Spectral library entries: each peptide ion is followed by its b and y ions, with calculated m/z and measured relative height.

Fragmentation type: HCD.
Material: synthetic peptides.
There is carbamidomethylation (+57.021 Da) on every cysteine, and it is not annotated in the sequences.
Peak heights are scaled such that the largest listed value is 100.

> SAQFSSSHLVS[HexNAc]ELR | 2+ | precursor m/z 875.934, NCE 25
175.119	28	y1
287.135	43	b3
288.203	79	y2
434.203	36	b4
707.357	43	y4
732.870	39	y11++
796.899	46	y12++
806.425	36	y5
832.358	30	b8
919.509	41	y6
945.442	86	b9
1044.511	82	b10
1056.568	43	y7
1143.600	35	y8
1230.632	40	y9
1317.664	100	y10
1464.733	34	y11

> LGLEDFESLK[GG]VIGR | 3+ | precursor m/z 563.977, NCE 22
171.113	20	b2
175.119	3	y1
232.140	23	y2
284.197	16	b3
343.719	20	y5++
345.224	20	y3
400.261	9	y6++
413.239	7	b4
443.777	14	y7++
444.293	37	y4
508.298	5	y8++
528.266	7	b5
581.833	13	y9++
623.819	10	b10++
639.346	23	y10++
673.354	7	b11++
675.335	5	b6
686.431	15	y5
703.867	55	y11++
760.409	51	y12++
788.920	100	y13++
804.377	9	b7
886.547	9	y7
891.409	7	b8
1004.494	8	b9

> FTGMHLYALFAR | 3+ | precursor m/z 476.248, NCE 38
175.119	26	y1
246.156	8	y2
249.123	5	b2
306.145	2	b3
393.224	19	y3
495.780	14	y8++
506.309	18	y4
574.244	4	b5
577.346	42	y5
589.811	2	y10++
640.334	4	y11++
687.328	2	b6
740.409	100	y6
850.392	1	b7
853.493	71	y7
990.552	15	y8

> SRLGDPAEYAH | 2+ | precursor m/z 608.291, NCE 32
156.077	100	y1
227.114	31	y2
244.140	2	b2
313.666	3	b6++
349.185	3	b7++
390.177	9	y3
413.706	6	b8++
519.220	2	y4
529.273	86	b5
590.257	1	y5
626.326	1	b6
687.310	19	y6
697.363	8	b7
826.405	45	b8
859.358	1	y8
972.442	3	y9
989.469	20	b9
1060.506	41	b10

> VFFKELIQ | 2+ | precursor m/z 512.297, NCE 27
147.076	84	y1
247.144	38	b2
260.160	12	y2
382.721	1	b6++
394.213	3	b3
462.763	4	y7++
502.287	2	y4
522.307	2	b4
630.382	12	y5
651.350	7	b5
764.434	45	b6
777.451	100	y6
877.518	58	b7
924.519	24	y7

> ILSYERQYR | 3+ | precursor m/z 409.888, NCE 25
227.175	4	b2
311.675	2	y4++
457.728	3	y6++
501.244	100	y7++
557.786	63	y8++

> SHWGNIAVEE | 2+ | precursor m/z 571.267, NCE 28
148.060	57	y1
225.098	9	b2
277.103	57	y2
348.167	11	b6++
376.171	17	y3
383.685	38	b7++
411.178	9	b3
433.219	11	b8++
447.209	4	y4
468.199	4	b4
497.741	8	b9++
582.242	15	b5
695.326	45	b6
766.363	100	b7
865.432	81	b8
994.474	23	b9

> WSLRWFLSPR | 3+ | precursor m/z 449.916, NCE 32
175.119	13	y1
272.172	9	y2
359.204	22	y3
472.288	21	y4
481.272	4	y7++
537.814	19	y8++
543.304	3	b4
581.330	100	y9++
619.356	7	y5
805.436	7	y6
876.452	2	b6

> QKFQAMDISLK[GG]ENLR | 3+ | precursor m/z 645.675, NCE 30
175.119	21	y1
257.161	3	b2
288.203	7	y2
387.217	31	y5++
402.246	25	y3
404.229	8	b3
425.200	8	b7++
443.759	39	y6++
481.742	1	b8++
487.275	36	y7++
531.289	85	y4
532.288	15	b4
543.817	18	y8++
601.330	7	y9++
603.325	4	b5
666.851	3	y10++
702.369	7	y11++
702.869	3	b11++
734.365	4	b6
766.398	2	y12++
773.426	100	y5
839.933	9	y13++
849.392	23	b7
886.510	50	y6
903.980	3	y14++
962.476	6	b8
973.543	92	y7
1049.508	6	b9
1086.627	9	y8
1162.593	4	b10
1201.654	13	y9
1332.694	3	y10
1403.731	5	y11